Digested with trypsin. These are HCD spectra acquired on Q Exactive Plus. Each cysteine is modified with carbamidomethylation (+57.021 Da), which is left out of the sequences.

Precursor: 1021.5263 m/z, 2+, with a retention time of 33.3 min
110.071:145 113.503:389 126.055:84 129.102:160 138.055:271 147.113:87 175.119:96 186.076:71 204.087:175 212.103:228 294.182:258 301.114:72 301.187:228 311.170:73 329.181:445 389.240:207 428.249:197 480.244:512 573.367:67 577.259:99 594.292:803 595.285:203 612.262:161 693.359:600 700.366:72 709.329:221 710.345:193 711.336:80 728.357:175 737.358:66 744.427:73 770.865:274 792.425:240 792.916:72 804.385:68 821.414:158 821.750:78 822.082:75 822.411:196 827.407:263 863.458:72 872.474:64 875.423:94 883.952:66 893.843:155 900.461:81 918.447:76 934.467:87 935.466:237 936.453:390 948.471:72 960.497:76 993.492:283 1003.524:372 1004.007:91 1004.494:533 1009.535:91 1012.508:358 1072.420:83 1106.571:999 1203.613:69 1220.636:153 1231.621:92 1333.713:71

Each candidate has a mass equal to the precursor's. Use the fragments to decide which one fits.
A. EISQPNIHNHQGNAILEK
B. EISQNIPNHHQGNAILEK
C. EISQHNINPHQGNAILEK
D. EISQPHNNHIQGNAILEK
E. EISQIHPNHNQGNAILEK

C.

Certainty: 99%
Peak identities:
ion	m/z
y1	147.11
y3	389.24
y5	573.37
y7	744.43
y8	872.47
y9	1009.54
y11	1220.64
y12	1333.71
y14++	792.92
y16++	900.46
b5	595.29
b6	709.33
b7	822.41
b8	936.45
b14++	770.87
b15++	827.41
b16++	883.95
b17++	948.47
y1-H2O	129.10
y11-NH3	1203.61
b8-H2O	918.45
int. ISQ-H2O	311.17
int. ISQ	329.18
imm H	110.07